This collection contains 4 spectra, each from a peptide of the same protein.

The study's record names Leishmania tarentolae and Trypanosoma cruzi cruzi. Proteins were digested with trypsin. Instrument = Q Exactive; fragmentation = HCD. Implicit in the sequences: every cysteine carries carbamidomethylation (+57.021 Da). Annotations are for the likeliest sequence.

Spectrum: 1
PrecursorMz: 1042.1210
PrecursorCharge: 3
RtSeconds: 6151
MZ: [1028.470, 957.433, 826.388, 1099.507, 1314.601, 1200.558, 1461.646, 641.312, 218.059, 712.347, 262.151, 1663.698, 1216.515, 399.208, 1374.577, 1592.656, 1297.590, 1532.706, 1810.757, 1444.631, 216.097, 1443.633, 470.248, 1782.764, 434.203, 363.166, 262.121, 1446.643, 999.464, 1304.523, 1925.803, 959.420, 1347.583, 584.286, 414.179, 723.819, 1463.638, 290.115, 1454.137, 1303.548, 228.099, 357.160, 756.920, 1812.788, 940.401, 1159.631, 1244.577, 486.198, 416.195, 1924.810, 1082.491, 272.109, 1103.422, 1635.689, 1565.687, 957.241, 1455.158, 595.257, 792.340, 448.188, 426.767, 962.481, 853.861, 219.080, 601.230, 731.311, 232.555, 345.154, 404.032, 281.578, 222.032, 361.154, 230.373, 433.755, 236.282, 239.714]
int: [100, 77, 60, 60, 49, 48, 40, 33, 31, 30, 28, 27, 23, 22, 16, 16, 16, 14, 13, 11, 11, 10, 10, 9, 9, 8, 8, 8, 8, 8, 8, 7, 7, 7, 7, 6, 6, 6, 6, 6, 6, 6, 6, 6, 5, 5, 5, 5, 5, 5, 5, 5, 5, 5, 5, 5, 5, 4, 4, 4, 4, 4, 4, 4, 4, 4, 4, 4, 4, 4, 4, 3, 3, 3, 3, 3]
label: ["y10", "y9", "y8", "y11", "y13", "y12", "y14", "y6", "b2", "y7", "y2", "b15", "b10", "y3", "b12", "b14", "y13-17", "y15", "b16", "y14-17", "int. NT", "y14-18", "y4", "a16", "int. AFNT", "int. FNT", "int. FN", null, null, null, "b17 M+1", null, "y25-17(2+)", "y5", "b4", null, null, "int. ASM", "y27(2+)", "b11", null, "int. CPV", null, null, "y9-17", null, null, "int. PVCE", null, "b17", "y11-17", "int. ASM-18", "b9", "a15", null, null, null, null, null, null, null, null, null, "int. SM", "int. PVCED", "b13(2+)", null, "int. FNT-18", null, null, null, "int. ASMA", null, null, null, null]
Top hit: GCPVCEDRELSASMAFNTAAMNAGNAHSR - 99%

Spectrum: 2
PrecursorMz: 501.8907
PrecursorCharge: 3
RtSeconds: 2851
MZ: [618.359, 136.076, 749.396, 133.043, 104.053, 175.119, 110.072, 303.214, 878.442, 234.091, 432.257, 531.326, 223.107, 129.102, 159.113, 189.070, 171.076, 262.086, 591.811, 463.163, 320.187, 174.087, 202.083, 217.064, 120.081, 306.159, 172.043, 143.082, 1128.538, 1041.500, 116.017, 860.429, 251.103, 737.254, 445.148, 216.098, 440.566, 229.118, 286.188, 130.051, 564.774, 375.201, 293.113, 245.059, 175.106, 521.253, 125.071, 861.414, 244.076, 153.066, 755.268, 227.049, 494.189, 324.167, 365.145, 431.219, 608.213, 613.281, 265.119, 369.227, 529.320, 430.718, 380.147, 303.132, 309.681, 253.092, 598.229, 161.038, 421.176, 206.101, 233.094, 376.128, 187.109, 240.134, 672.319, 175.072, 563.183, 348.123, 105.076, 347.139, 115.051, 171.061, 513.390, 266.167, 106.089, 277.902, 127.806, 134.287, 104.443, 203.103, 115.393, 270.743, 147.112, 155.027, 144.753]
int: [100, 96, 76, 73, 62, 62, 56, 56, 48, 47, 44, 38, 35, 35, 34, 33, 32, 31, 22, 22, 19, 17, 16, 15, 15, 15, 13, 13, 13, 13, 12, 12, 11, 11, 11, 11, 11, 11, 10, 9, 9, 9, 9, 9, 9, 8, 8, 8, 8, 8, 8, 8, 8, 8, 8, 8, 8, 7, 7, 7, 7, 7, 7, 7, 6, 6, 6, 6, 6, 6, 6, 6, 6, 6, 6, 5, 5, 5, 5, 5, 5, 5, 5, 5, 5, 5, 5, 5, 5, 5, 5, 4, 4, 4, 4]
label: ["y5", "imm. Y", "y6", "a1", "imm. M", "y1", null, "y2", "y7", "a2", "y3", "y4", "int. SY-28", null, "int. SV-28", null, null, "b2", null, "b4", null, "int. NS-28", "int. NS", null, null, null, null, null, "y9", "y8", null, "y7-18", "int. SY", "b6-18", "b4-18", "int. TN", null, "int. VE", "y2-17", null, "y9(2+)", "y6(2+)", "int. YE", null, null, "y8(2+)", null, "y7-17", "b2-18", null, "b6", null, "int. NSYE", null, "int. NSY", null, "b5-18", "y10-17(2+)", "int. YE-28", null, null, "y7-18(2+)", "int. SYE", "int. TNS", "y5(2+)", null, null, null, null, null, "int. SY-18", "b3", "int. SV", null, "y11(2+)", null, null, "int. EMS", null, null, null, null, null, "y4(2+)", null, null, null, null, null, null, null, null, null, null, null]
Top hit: CTNSYEMSVEKR - 99%

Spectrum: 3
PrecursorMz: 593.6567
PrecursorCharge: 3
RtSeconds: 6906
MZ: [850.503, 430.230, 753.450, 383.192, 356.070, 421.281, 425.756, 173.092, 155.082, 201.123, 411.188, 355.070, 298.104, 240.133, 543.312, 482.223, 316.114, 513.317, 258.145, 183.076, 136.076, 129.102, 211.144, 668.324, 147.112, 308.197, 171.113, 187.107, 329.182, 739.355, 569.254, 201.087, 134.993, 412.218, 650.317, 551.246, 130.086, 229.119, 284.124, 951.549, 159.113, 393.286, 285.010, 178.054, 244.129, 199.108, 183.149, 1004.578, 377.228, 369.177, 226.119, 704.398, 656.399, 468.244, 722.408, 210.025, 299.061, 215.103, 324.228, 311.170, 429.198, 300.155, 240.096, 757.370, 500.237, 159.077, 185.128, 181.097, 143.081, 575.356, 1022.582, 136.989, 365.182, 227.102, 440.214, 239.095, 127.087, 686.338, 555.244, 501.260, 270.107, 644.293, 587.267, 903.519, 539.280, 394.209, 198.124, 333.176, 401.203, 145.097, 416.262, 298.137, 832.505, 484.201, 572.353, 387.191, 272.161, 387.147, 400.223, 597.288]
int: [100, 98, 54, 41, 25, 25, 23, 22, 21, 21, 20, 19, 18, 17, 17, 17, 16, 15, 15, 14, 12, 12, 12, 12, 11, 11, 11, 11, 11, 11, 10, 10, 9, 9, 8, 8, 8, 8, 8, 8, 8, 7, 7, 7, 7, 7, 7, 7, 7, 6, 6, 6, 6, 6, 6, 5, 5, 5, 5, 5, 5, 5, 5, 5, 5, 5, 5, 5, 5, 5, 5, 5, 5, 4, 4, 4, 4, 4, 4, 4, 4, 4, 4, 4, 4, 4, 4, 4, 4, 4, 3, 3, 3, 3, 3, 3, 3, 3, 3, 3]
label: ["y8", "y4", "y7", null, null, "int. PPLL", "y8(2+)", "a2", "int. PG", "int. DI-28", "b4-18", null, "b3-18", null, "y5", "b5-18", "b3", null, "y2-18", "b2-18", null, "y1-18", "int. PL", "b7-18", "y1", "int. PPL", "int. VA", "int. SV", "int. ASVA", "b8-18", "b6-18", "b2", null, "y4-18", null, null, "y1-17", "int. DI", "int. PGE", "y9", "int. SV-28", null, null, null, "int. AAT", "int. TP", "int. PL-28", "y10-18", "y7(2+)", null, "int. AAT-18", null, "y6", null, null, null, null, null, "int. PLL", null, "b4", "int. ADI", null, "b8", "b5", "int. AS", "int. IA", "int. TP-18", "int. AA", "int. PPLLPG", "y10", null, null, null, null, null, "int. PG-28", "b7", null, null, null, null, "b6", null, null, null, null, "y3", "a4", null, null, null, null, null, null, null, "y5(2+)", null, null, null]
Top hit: EADIASVAATPPLLPGEK - 99%

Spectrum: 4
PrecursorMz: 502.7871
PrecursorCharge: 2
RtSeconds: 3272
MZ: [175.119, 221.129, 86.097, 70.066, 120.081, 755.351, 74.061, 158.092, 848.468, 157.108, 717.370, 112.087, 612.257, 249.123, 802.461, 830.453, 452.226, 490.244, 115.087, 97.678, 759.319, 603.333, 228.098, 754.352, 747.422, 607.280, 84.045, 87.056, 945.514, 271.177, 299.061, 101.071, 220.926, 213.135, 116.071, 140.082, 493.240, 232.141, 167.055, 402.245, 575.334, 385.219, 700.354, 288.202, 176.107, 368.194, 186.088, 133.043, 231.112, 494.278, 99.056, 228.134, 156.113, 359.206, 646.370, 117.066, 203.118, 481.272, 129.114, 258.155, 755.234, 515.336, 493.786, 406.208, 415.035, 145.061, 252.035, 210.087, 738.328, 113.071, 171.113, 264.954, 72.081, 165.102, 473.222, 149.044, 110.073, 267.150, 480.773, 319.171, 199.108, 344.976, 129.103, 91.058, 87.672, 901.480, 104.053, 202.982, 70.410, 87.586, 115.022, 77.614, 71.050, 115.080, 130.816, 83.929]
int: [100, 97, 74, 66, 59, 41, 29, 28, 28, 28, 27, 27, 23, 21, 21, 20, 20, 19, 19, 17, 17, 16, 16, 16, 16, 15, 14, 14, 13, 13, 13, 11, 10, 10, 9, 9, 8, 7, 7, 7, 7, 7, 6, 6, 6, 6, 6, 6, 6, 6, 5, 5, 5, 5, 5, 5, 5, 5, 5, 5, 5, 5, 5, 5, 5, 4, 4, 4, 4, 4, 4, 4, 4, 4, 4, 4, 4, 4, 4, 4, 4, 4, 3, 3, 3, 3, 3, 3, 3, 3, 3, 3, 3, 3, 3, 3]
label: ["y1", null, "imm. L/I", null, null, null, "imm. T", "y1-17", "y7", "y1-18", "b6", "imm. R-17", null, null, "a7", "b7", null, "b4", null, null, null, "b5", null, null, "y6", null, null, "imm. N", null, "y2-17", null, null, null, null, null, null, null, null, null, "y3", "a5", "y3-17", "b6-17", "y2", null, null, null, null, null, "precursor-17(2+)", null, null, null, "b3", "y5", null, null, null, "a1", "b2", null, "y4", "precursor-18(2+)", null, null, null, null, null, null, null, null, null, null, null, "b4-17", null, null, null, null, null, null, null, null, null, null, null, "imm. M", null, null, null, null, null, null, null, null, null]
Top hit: RTTMLNLR - 99%
Probable co-eluting peptide: TFFNSSGSR [z=2] - b2 249.12 | y3 319.17 | y5 493.24 | y6 607.28 | y7 754.35

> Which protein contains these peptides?
Treble clef zinc finger domain-containing protein (LtaPh_3431800, A0A640KTN6, Leishmania tarentolae).

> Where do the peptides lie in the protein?
CTNSYEMSVEKR (135-146), GCPVCEDRELSASMAFNTAAMNAGNAHSR (152-180), EADIASVAATPPLLPGEK (181-198), RTTMLNLR (206-213).

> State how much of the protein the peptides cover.
The sequence coverage is 67 of 216 residues, equal to 31%.